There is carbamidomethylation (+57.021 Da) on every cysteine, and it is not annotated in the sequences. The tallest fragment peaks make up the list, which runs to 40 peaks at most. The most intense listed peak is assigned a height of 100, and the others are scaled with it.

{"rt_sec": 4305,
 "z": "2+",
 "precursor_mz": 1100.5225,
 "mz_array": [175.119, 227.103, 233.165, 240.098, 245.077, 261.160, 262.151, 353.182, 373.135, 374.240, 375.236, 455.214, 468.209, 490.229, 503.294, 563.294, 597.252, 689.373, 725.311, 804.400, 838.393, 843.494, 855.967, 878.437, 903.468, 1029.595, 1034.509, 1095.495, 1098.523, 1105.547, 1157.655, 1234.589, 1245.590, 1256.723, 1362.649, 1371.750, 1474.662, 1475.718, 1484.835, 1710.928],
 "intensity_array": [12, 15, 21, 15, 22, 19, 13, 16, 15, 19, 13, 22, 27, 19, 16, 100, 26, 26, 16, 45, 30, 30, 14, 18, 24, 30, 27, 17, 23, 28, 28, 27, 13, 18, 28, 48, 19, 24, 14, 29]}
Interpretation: [Gln->pyro-Glu]-QQIDEQLQEAMVDWQLSR
Assignment confidence: 99%
Mods: cyclisation to pyroglutamate on the N-terminus; Chemical formula: C94H146N26O33S; Calculated monoisotopic mass: 2199.0266 Da; Error: +1.7 ppm; Explained intensity: 46%; Order taken from the database: Q1-Q2
Explained peaks:
175.119 → y1
240.098 → b2
245.077 → int(DE)
262.151 → y2
353.182 → b3
373.135 → int(DEQ)
375.236 → y3
468.209 → b4
503.294 → y4
597.252 → b5
689.373 → y5
725.311 → b6
804.400 → y6
838.393 → b7
903.468 → y7
1034.509 → y8
1095.495 → b9
1105.547 → y9
1234.589 → y10
1362.649 → y11
Probably mixed in: LFNDPEIDVQSVAADVIGGLK [z=2] - b2 261.160, y4 374.240, b4 490.229, y9 843.494, y11 1029.595, y12 1157.655, y13 1256.723, y14 1371.750, y15 1484.835, y17 1710.928

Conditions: Sample species: Synechocystis sp. PCC 6803 substr. GT-I. Sample details: strain: PCC 6803 substrain GT-I; material: cells; medium: BG-11; setting: turbidostat photobioreactor, artificial day-night light regime, 7% CO2. Peptides were generated by digestion with trypsin. Spectra were acquired by HCD fragmentation; the instrument was Q Exactive HF.